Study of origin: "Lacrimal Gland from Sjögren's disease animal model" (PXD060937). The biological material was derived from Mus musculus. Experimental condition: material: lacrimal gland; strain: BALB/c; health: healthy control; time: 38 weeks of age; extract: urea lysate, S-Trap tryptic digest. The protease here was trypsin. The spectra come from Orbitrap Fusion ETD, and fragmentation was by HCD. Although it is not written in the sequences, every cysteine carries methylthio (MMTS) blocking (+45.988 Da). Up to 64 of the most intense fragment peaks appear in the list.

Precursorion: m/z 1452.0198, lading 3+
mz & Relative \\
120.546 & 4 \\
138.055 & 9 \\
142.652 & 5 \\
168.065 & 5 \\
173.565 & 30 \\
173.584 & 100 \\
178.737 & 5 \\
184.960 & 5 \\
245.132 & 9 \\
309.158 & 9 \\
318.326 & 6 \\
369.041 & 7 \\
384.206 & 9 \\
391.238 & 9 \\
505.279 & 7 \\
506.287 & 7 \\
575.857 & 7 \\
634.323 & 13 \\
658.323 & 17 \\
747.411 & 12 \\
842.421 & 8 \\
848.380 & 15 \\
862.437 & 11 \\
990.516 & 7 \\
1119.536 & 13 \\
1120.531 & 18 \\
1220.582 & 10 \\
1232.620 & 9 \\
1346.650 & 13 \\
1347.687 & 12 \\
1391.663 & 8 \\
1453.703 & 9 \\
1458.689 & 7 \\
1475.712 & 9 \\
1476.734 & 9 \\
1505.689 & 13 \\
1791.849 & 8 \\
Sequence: MLIGQDPSSYQGLDPAGTVQAAESFSDLENLEQDIENMLK (prob. 0.90)
Modifications: none | Molecular formula: C186H293N47O69S2 | Calculated mass: 4353.0305 Da | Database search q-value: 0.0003 | Protein: Utrophin (Utrn, E9Q6R7) | Precursor neutral mass: 4353.038 Da
Assigned peaks: y3 +MLK = 391.24, y4 +N = 505.28, y5 +E = 634.32, y6 +I = 747.41, y7 +D = 862.44, y9 +EQ = 1119.54, y10 +L = 1232.62, y11 +N = 1346.65, y12 +E = 1475.71, b2 +ML = 245.13, b6 = 658.32, b8 +PS = 842.42, b11 +SYQ = 1220.58, b14 +GLD = 1505.69, y5-NH3++ = 309.16, y12-NH3 = 1458.69, y33-NH3++ = 1791.85, y9 isotope = 1120.53